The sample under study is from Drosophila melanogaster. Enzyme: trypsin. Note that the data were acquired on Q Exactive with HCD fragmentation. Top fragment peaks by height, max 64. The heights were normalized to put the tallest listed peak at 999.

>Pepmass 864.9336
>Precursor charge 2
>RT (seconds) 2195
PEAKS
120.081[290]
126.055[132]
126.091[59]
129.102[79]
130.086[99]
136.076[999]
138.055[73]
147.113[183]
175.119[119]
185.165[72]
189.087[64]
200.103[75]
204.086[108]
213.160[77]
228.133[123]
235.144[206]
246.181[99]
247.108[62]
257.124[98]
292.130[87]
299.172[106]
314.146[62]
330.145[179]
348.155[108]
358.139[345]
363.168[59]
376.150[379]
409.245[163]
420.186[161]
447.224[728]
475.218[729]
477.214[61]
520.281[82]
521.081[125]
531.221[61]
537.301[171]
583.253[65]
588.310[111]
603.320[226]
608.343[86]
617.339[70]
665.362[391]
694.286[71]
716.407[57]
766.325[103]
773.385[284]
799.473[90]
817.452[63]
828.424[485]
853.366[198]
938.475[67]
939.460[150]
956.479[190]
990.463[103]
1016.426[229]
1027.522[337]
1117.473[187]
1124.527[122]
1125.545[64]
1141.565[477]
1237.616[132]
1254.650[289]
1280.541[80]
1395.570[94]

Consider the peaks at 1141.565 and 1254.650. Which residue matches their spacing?
The gap equals 113.085 and corresponds to leucine or isoleucine (L/I), which has a residue mass of 113.084.

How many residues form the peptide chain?
The peptide is 15 residues long.

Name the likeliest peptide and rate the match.
(pyro)-QTYVLNAQYGAQYVK (very strong, 99%)

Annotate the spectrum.
y1: 147.113
y2: 246.181
y3: 409.245
y4: 537.301
y5: 608.343
y6: 665.362
y7: 828.424
y8: 956.479
y9: 1027.522
y10: 1141.565
y11: 1254.650
b3: 376.150
b4: 475.218
b5: 588.310
b7: 773.385
y1-H2O: 129.102
y1-NH3: 130.086
y4-NH3: 520.281
y8-NH3: 939.460
y10-NH3: 1124.527
y11-NH3: 1237.616
b3-H2O: 358.139
a3: 348.155
a4: 447.224
VL-CO internal: 185.165
AQ internal: 200.103
VL internal: 213.160
LN internal: 228.133
GAQ internal: 257.124
QY internal: 292.130
LNA internal: 299.172
NAQ internal: 314.146
AQY internal: 363.168
AQYG internal: 420.186
Imm-Y: 136.076

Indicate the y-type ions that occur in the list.
y1, y2, y3, y4, y5, y6, y7, y8, y9, y10 and y11.

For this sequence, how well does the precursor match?
Computed m/z 864.9332, giving +0.4 ppm error.

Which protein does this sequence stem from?
Apolipophorins (apolpp, Q9V496), residues 1788 to 1802.

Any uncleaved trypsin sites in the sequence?
Missed cleavages: none.